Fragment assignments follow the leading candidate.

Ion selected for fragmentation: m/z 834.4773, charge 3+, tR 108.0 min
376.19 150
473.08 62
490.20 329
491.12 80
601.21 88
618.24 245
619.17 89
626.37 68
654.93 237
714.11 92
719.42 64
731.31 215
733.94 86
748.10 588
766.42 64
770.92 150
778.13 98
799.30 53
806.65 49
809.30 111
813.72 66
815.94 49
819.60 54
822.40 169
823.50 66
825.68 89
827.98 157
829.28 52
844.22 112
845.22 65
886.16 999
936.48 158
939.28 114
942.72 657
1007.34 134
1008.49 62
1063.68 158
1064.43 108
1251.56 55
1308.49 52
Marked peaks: y1 +K[+229.1629] 376.19; y2 +N 490.20; y3 +Q 618.24; y4 +L 731.31; y6 +YI 1007.34; b5 766.42; b7 +AV 936.48; b10 +ADE 1251.56; b10(2+) 626.37; b11 +G 1308.49; b11(2+) 654.93; b13(2+) +WY 829.28; b14(2+) +I 886.16; b15(2+) +L 942.72; b17(2+) +QN 1063.68; y2-17 473.08; y3-17 601.21; y10(2+) or b12(2+) 748.10; y2+i 491.12; y3+i 619.17; y6+i 1008.49
Proposed sequence: [+229.1629]-VQPIVAVADEGWYILQNK[+229.1629] [confident, 99%]
Mods: a TMT 6/10/11-plex tag on the N-terminus and a TMT 6/10/11-plex tag on K18 | Molecular formula: C111[13C]8H187N25[15N]2O31 | Theoretical neutral mass: 2500.4095 Da | Error: +0.2 ppm | Explained intensity: 72% | Cleavages seen: 10 of 17 | Taxon: Mus musculus

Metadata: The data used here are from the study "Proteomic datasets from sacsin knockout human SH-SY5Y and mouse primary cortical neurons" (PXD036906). Sample origin: Mus musculus. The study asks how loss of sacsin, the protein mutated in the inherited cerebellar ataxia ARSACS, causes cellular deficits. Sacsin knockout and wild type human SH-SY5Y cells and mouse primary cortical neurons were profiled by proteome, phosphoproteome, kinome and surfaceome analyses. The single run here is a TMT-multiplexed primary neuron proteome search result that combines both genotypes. Digest: trypsin. The fragments were produced by CID. Expect fragment mass errors of up to 0.5 m/z.